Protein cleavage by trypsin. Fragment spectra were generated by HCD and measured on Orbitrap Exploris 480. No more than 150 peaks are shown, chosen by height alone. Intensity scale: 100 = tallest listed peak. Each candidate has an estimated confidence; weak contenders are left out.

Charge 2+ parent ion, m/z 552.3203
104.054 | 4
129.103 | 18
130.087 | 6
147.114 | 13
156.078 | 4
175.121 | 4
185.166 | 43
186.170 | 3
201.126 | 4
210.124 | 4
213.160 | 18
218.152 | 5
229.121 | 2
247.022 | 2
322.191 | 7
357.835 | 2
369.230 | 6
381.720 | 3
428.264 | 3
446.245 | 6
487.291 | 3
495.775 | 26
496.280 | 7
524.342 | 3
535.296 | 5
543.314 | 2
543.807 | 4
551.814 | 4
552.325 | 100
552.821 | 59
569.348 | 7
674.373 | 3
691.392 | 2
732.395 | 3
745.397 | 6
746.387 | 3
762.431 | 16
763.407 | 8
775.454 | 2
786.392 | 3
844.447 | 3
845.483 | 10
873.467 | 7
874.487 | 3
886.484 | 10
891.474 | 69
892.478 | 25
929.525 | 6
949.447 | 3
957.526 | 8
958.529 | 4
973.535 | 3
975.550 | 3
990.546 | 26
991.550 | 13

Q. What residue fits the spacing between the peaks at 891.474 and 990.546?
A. For a gap of 99.072, the match is valine (V), with residue mass 99.068.

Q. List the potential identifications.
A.
1) IVEARPGYAK (0.99)

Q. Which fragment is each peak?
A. 129.103 = y1-H2O+; 130.087 = y1-NH3+; 147.114 = y1+; 185.166 = a2+; 186.170 = a2+ isotope; 201.126 = y2-NH3+; 213.160 = b2+; 218.152 = y2+; 229.121 = internal VE; 381.720 = y7++; 446.245 = y8++; 495.775 = y9++; 496.280 = y9++ isotope; 535.296 = y5+; 543.314 = parent-H2O++; 543.807 = parent-NH3++; 569.348 = b5+; 674.373 = y6-NH3+; 691.392 = y6+; 745.397 = y7-NH3+; 762.431 = y7+; 873.467 = y8-H2O+; 886.484 = b8+; 891.474 = y8+; 892.478 = y8+ isotope; 929.525 = a9+; 957.526 = b9+; 958.529 = b9+ isotope; 990.546 = y9+; 991.550 = y9+ isotope

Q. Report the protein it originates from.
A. Esterase (C3Y92_13065, A0A4P6HM56, Solidesulfovibrio carbinolicus), residues 20 to 29.

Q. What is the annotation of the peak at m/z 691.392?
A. Ion: y6+. m/z: 691.392. Corresponds to the last 6 residues (RPGYAK), charge 1+.